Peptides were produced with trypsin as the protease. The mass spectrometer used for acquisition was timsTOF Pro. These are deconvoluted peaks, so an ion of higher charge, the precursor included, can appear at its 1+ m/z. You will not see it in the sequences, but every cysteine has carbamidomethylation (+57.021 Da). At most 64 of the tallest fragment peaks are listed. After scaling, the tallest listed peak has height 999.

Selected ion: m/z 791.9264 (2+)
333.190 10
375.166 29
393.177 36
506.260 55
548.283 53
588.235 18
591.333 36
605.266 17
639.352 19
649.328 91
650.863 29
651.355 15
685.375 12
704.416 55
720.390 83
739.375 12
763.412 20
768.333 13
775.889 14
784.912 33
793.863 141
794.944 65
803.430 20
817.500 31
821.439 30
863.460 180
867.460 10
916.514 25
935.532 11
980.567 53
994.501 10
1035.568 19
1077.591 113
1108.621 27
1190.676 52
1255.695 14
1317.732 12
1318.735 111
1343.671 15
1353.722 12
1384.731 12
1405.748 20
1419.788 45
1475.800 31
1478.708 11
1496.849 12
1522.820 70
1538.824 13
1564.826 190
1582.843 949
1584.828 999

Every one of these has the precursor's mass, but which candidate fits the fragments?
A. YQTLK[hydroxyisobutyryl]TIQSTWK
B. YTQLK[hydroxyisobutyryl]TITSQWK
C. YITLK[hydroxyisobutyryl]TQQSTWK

Which one? B, YTQLK[hydroxyisobutyryl]TITSQWK.

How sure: strong
Peaks accounted for: {"1582.843": "precursor", "863.460": "y(7)", "1077.591": "y(8)", "1318.735": "y(10)", "649.328": "y(5)", "720.390": "b(5)", "506.260": "b(4)", "548.283": "y(4)", "1190.676": "y(9)", "1419.788": "y(11)", "393.177": "b(3)", "821.439": "b(6)", "650.863": "y(10)-18^2", "375.166": "b(3)-18", "916.514": "b(7)-18", "803.430": "b(6)-18", "1035.568": "b(8)", "651.355": "y(10)-17^2", "333.190": "y(2)"}